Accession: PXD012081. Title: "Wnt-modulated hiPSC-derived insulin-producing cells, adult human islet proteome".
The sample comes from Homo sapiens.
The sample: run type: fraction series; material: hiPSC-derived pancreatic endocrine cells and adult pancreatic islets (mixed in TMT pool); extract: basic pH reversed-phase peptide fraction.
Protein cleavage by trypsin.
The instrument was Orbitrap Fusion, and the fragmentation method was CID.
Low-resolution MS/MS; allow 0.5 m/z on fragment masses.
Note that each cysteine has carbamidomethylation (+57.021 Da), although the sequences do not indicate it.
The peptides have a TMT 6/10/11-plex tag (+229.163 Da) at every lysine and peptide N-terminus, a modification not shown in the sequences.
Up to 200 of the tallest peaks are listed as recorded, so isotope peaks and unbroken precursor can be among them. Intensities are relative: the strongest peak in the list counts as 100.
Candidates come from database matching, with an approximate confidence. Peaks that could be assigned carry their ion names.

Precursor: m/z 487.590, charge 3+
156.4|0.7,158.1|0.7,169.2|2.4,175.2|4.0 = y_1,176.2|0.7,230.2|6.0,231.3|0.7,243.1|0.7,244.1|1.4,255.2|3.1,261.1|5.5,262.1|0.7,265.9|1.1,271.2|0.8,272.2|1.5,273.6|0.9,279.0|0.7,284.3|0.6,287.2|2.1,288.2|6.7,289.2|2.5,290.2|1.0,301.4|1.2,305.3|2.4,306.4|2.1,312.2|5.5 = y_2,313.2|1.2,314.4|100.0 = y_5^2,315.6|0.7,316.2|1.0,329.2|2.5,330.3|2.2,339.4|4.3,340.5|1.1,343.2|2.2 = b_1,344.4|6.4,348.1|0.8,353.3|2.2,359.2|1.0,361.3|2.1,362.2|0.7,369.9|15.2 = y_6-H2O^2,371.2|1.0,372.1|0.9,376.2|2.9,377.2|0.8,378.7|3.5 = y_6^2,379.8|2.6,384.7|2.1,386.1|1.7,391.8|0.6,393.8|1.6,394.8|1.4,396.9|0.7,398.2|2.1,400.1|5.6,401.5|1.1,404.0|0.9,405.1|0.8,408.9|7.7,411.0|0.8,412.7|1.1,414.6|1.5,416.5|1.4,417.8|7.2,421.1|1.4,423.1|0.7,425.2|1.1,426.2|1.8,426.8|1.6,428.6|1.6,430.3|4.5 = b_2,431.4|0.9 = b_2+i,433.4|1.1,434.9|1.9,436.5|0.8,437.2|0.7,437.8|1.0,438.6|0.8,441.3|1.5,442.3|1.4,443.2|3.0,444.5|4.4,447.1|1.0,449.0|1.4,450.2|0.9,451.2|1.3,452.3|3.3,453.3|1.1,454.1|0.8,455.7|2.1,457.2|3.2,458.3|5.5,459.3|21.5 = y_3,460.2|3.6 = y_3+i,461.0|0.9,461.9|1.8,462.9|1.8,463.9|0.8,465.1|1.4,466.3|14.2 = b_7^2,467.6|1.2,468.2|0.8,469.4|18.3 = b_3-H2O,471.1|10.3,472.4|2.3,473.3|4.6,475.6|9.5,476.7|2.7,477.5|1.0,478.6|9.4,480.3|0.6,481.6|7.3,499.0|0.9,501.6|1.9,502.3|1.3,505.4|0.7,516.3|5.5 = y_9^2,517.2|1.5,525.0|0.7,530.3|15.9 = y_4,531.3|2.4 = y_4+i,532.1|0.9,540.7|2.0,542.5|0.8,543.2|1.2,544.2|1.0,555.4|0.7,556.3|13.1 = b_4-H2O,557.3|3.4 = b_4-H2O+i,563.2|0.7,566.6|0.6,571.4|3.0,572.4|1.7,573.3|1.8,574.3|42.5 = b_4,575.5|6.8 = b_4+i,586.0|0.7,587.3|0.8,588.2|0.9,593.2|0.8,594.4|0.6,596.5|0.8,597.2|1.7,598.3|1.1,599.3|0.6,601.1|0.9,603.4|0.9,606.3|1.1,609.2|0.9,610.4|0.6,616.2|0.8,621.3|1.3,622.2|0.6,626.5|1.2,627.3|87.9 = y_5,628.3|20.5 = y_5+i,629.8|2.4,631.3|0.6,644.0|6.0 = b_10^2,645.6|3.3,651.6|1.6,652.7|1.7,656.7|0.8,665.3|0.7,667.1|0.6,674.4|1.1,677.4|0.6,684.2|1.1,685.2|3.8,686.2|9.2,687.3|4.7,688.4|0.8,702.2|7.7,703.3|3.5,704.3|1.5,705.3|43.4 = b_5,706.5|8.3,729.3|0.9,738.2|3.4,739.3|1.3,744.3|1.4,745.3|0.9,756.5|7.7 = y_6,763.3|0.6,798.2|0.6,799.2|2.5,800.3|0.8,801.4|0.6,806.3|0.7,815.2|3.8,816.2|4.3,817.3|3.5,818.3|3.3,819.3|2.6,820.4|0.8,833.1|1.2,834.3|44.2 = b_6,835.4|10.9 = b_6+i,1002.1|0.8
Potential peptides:
  LSGSMEPAFHR [high]
Modifications: only the fixed ones
Elemental formula: C61[13C]4H102N17[15N]O18S
Calculated monoisotopic mass: 1459.7445 Da
Cleavages seen: 9 of 10
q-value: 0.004
Measured neutral mass: 1459.748 Da
Termini: one end was not made by the enzyme
Order not fixed by the main ion series: G3-S4